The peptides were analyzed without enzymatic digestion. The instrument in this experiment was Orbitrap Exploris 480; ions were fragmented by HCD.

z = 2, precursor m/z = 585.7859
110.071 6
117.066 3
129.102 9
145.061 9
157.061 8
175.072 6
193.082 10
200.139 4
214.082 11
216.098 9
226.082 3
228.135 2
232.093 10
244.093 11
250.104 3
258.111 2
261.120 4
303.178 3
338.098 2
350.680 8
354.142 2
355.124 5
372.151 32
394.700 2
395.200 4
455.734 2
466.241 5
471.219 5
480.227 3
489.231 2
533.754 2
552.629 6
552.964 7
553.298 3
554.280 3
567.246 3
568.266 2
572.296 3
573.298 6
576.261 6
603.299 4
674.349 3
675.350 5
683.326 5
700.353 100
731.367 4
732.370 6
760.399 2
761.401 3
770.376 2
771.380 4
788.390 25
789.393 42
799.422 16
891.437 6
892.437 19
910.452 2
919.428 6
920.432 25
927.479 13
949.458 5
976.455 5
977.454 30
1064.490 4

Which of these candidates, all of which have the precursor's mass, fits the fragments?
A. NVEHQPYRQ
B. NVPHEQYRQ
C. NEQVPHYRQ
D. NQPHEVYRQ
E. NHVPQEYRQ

C, peptide NEQVPHYRQ.

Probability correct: 99%
Assignments: 303.178 = y2 +RQ, 466.241 = y3 +Y, 603.299 = y4 +H, 700.353 = y5 +P, 350.680 = y5 2+, 799.422 = y6 +V, 927.479 = y7 +Q, 244.093 = b2 +NE, 372.151 = b3 +Q, 471.219 = b4 +V, 683.326 = y5-NH3, 910.452 = y7-NH3, 455.734 = y7-NH3 2+, 226.082 = b2-H2O, 354.142 = b3-H2O, 355.124 = b3-NH3, 216.098 = a2, 200.139 = internal-QV-CO, 228.135 = internal-QV, 258.111 = internal-EQ, 554.280 = internal-PHYR, 110.071 = imm(H)